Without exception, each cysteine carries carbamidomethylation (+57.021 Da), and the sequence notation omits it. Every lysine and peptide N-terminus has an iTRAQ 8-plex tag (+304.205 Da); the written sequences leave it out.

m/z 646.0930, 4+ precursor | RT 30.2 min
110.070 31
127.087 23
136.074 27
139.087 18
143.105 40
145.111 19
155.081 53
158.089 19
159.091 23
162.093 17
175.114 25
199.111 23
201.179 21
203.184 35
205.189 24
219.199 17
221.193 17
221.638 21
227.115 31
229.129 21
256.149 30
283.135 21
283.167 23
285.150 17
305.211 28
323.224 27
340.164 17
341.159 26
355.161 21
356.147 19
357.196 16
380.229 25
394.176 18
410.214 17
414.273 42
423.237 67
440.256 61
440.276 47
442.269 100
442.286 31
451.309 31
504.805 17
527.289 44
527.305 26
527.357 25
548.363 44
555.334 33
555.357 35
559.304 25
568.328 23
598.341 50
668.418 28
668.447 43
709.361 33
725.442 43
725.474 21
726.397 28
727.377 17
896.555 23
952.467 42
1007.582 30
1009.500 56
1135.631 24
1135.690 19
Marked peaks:
110.070 → Imm-H
127.087 → internal-GP-CO
155.081 → internal-GP
158.089 → y1-NH3
159.091 → Imm-W
221.638 → b1(2+)
229.129 → y2-NH3
305.211 → cleaved tag
341.159 → internal-GPW
355.161 → internal-PEQ
414.273 → a1
423.237 → y4-NH3
440.256 → y4
440.276 → b6(2+)
442.269 → b1
527.289 → y5
527.357 → a2
555.357 → b2
568.328 → b8(2+)
598.341 → y6
668.447 → b3
709.361 → y7-NH3
725.474 → b4
726.397 → y7
952.467 → y9
1007.582 → b7
1009.500 → y10
1135.631 → b8
Suggested sequence: HLLGPGQQPGPWGPEQASPPAR
Confidence: almost certain, 99%
Lower-ranked matches: none
Modifications: only the fixed ones
Species: Felis catus
Precursor neutral mass: 2580.343 Da

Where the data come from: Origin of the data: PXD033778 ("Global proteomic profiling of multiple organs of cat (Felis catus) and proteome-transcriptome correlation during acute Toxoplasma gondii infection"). The sample originates from Felis catus. Sample conditions: time: 7 days post-infection. The protease here was trypsin. Instrument: TripleTOF 5600.